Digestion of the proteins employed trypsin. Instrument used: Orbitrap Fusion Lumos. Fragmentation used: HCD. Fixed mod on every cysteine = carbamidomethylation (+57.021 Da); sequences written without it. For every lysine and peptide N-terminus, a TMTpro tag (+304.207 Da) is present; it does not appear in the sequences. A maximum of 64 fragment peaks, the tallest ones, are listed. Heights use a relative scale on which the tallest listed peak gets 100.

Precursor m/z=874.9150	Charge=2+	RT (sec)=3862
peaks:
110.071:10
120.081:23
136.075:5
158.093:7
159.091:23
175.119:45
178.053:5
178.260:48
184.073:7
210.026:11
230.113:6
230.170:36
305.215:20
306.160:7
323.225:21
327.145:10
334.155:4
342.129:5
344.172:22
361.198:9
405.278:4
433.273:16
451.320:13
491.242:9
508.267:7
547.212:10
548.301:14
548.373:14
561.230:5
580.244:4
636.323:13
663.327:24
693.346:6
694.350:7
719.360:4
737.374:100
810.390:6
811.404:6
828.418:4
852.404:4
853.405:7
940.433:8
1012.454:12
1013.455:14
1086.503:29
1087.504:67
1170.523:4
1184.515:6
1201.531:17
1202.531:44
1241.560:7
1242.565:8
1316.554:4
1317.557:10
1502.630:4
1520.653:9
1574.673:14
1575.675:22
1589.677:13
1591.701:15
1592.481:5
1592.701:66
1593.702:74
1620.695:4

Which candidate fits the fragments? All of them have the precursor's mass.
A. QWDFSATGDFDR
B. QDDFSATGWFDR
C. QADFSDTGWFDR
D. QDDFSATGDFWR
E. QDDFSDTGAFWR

The answer is E. Counting the matched b and y ions gives 3 for A, 9 for B, 3 for C, 12 for D and 16 for E.

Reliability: 99%
Identified fragments: y6 at 737.37, y1 at 175.12, y9 at 1086.50, b3 at 663.33, Imm-F at 120.08, Imm-W at 159.09, y2-17 at 344.17, tag ion at 305.22, y10 at 1201.53, b1 at 433.27, b2 at 548.30, b6 iso1 at 1013.46, y5 at 636.32, b6 at 1012.45, y2 at 361.20, y3-17 at 491.24, b9 iso1 at 1242.57, y1-17 at 158.09, y3 at 508.27, b9 at 1241.56, b4 at 810.39, internal TGA at 230.11, a1 at 405.28, y7 at 852.40, y11 at 1316.55, b8 at 1170.52, y6-18 at 719.36